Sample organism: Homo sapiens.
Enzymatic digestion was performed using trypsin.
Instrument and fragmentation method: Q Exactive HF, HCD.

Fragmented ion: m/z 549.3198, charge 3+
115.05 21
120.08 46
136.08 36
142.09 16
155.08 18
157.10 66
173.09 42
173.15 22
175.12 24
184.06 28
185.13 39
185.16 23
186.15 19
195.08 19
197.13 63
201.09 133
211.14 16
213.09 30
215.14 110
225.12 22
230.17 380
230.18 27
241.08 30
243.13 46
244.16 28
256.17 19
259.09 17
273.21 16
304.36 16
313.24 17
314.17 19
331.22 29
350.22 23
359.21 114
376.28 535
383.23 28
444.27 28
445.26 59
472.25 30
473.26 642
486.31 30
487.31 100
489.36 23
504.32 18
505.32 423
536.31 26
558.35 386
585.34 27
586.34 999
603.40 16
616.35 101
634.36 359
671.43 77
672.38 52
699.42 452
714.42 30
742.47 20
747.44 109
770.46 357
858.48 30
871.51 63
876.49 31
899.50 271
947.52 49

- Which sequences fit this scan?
  (tmt)-ENLIAELEEK(tmt) 99%

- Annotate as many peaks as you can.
  - 173.09: internal AE-CO
- 185.13: internal IA
- 201.09: internal AE
- 215.14: internal EL-CO
- 225.12: internal EL-H2O
- 230.17: tag ion
- 241.08: internal EE-H2O
- 243.13: internal EL
- 244.16: y2-H2O++
- 259.09: internal EE
- 314.17: internal IAE
- 331.22: a1
- 359.21: b1
- 376.28: y1
- 445.26: a2
- 473.26: b2
- 487.31: y2-H2O
- 505.32: y2
- 558.35: a3
- 586.34: b3
- 616.35: y3-H2O
- 634.36: y3
- 671.43: a4
- 699.42: b4
- 742.47: a5
- 747.44: y4
- 770.46: b5
- 858.48: y5-H2O
- 871.51: a6
- 876.49: y5
- 899.50: b6
- 947.52: y6

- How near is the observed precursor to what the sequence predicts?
  A theoretical m/z of 549.3186 puts the error at +2.2 ppm.

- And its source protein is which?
  Sin3 histone deacetylase corepressor complex component SDS3 (SUDS3, Q9H7L9), residues 148 to 157.

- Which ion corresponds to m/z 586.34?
  At m/z 586.34: b3, corresponding to the first 3 residues (ENL), charge 1+.

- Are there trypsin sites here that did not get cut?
  No missed cleavages.